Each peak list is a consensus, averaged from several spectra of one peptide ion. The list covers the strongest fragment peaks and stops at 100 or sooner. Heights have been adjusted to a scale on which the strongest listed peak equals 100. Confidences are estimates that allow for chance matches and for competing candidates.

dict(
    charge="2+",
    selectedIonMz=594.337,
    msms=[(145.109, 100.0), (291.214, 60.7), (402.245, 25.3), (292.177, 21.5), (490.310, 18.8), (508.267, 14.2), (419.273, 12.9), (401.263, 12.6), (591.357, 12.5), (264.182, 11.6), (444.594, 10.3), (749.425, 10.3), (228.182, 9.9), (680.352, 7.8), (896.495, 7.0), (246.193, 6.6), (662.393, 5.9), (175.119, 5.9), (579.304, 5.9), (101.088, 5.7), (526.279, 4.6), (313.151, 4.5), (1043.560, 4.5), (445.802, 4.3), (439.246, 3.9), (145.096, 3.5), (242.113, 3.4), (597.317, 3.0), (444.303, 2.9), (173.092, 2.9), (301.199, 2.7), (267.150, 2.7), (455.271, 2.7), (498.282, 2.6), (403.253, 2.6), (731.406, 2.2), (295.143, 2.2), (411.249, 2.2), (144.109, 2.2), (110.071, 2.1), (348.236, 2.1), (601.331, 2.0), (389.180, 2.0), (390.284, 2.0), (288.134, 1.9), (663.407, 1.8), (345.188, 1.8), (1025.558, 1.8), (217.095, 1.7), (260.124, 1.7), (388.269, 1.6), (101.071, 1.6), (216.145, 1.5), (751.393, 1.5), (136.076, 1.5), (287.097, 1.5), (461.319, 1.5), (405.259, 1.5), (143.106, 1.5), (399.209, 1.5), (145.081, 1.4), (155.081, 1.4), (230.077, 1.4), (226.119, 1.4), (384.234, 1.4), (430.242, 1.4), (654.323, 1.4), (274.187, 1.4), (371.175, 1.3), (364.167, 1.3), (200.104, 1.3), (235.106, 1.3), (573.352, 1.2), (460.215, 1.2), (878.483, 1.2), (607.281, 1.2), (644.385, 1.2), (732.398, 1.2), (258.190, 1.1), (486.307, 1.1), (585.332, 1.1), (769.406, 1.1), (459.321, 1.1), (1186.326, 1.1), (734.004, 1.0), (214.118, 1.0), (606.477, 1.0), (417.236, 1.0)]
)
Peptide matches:
1) (itraq4)-FFSATAQK(itraq4) (confident)
Monoisotopic mass: 1186.6590 Da; Species: Arabidopsis thaliana; Residues the ladder does not order: none
Peak identities:
y1	291.214
y2	419.273
y3	490.310
y4	591.357
y5	662.393
y6	749.425
y7	896.495
b1	292.177
b2	439.246
b3	526.279
b4	597.317
b6	769.406
y1-NH3	274.187
y2-H2O	401.263
y2-NH3	402.245
y4-H2O	573.352
y5-H2O	644.385
y6-NH3	732.398
y7-H2O	878.483
b3-H2O	508.267
b4-H2O	579.304
b5-H2O	680.352
b6-H2O	751.393
a1	264.182
a2	411.249
a3	498.282
p-H2O++	585.332
internal-AT-CO	145.096
internal-AT-H2O	155.081
internal-AT	173.092
internal-AQ	200.104
internal-FS-H2O	217.095
internal-FS	235.106
internal-SAT-H2O	242.113
internal-SAT	260.124
Q immonium	101.071
cleaved tag	145.109
y2-NH3 isotope	403.253
y5 isotope	663.407

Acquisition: The origin of the sample is Arabidopsis thaliana. The spectra were recorded with HCD fragmentation.